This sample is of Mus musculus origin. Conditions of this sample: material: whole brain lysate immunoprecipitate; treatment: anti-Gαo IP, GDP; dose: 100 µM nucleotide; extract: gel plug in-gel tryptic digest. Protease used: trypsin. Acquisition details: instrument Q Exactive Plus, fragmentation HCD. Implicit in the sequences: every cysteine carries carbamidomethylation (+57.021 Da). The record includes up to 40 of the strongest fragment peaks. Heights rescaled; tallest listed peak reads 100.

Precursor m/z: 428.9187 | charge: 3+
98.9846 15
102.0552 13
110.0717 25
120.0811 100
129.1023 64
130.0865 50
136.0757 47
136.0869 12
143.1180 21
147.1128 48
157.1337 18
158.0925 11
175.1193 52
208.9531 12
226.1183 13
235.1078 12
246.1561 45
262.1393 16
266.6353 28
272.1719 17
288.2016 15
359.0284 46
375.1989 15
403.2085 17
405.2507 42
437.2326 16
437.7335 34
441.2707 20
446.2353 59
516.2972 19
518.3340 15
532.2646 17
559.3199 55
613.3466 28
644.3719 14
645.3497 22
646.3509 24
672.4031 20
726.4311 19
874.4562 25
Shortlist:
* AHPPPLLLAEAR (almost certain)
Theoretical neutral mass: 1283.7350 Da; Cleavages seen: 7 of 11; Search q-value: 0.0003; From protein: Protein cordon-bleu (Cobl, Q5NBX1); Residues the ladder does not order: A1-P4, P5-L6
Fragment annotation: 102.0552: imm. E, 110.0717: imm. H, 158.0925: y1-NH3, 175.1193: y1, 246.1561: y2, 375.1989: y3, 403.2085: b4, 405.2507: internal PPPL, 446.2353: y4, 518.3340: internal PPPLL, 559.3199: y5, 613.3466: b6, 672.4031: y6, 726.4311: b7